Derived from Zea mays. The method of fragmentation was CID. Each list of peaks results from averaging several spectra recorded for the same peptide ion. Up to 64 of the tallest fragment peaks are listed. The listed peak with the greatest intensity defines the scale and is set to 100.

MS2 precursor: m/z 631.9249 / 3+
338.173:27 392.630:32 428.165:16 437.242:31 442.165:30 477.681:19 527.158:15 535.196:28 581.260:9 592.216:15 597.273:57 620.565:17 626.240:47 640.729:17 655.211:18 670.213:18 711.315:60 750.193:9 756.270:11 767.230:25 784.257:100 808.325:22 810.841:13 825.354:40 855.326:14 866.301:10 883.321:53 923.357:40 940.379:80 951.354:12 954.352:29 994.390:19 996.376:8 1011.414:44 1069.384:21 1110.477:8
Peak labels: 338.173 is y2 | 392.630 is b6^2+ | 437.242 is y3 | 442.165 is b7^2+ | 477.681 is b8^2+ | 527.158 is b4 | 535.196 is b9^2+ | 592.216 is b10^2+ | 597.273 is y4 | 626.240 is precursor-NH3^3+ | 640.729 is b11-NH3^2+ | 655.211 is b5 | 711.315 is y5 | 756.270 is a6 | 767.230 is b6-NH3 | 784.257 is b6 | 808.325 is y6-NH3 | 825.354 is y6 | 855.326 is a7 | 866.301 is b7-NH3 | 883.321 is b7 | 923.357 is y7-NH3 | 940.379 is y7 | 954.352 is b8 | 994.390 is y8-NH3 | 1011.414 is y8 | 1069.384 is b9 | 1110.477 is y9
Proposed sequence: NC[+57.0215]DHQEVADNNC[+57.0215]VYR (firm)
Modified residues: carbamidomethylation on C2 and carbamidomethylation on C12; Molecular formula: C74H112N26O29S2; Calculated monoisotopic mass: 1892.7530 Da